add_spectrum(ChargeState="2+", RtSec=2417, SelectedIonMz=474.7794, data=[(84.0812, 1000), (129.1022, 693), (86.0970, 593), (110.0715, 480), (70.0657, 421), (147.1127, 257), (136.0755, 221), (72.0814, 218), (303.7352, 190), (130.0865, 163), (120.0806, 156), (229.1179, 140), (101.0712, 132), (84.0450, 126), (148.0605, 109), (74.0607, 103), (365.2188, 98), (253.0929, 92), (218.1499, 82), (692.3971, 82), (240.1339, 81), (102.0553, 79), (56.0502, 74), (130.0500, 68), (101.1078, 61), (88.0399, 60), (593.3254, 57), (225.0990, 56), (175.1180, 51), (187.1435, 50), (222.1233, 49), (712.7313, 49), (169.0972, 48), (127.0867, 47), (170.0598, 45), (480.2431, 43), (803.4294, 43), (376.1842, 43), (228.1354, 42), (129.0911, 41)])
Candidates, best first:
  KQVIDFAK | confident, 99%
Elemental formula: C44H73N11O12
Theoretical neutral mass: 947.5440 Da
Share of listed intensity explained: 62%
Precursor neutral mass: 947.544 Da
Order not fixed by the main ion series: K1-Q2
Labelled peaks: {"y1": 147.1127, "y2": 218.1499, "y3": 365.2188, "y4": 480.2431, "y5": 593.3254, "y6": 692.3971, "y1-H2O": 129.1022, "y1-NH3": 130.0865, "y7-NH3": 803.4294, "b2-NH3": 240.1339, "a1": 101.1078, "internal-IDF": 376.1842, "imm. V": 72.0814, "imm. Q-NH3": 84.0450, "imm. K-NH3": 84.0812, "imm. L/I": 86.0970, "imm. D": 88.0399, "imm. Q": 101.0712, "imm. F": 120.0806}

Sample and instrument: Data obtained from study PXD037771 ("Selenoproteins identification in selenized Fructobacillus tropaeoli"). Source species: Fructobacillus tropaeoli. Experimental condition: strain: CRL 2034; material: cell-free extract; medium: MRSf; time: 24 h growth; extract: size-exclusion chromatography selenium peak fraction, trypsin digest. Digestion: trypsin. Precursors were fragmented using HCD; instrument: Q Exactive HF.